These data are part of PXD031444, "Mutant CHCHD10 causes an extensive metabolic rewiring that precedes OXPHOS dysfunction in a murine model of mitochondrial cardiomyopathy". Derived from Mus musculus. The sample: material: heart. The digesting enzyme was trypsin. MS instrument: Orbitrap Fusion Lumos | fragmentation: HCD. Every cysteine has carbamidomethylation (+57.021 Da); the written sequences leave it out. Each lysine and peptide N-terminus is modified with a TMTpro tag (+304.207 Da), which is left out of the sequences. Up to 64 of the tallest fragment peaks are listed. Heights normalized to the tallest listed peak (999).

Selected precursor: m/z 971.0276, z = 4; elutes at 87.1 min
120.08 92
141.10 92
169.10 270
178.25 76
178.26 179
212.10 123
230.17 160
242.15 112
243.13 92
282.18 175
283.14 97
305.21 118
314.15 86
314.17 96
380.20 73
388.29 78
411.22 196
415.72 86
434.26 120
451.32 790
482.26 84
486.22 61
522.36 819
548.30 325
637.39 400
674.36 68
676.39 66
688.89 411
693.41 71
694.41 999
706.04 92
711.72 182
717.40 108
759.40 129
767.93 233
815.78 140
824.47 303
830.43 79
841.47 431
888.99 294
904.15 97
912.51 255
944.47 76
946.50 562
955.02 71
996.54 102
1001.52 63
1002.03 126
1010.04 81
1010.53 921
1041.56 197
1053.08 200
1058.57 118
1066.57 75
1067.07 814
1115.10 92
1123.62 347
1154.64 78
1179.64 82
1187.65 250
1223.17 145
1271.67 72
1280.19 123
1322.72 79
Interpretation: ENPNANKGTLEDQIIQANPALEAFGN(deam)AK
Estimated confidence: 99%
PTMs: deamidation on N26; Elemental formula: C151[13C]21H277N39[15N]6O55; Matched intensity: 85%; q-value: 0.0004; Protein match: Myosin-6 (Myh6, Q02566); Protein positions: 208-235; Organism: Mus musculus; Observed mass: 3880.081 Da; Residues the ladder does not order: P3-N4, P19-A20
Ions assigned: imm. F 120.08, internal PA-CO 141.10, internal PA 169.10, internal NP 212.10, internal QI 242.15, internal LE 243.13, internal PAL 282.18, internal PNA 283.14, cleaved tag 305.21, internal QAN 314.15, internal ALE 314.17, internal PALE 411.22, b1 434.26, y1 451.32, internal PALEA 482.26, internal LEDQ 486.22, y2 522.36, b2 548.30, y3 637.39, y4-H2O 676.39, b7++ 688.89, y4 694.41, b8++ 717.40, b4 759.40, b9++ 767.93, b10++ 824.47, b5 830.43, y5 841.47, b11++ 888.99, y6 912.51, b6 944.47, b12++ 946.50, b13-NH3++ 1002.03, b13++ 1010.53, y7 1041.56, b14-NH3++ 1058.57, b14++ 1067.07, b15-NH3++ 1115.10, b15++ 1123.62, y8 1154.64, b16++ 1187.65, b17++ 1223.17, b18-NH3++ 1271.67, b18++ 1280.19, y10 1322.72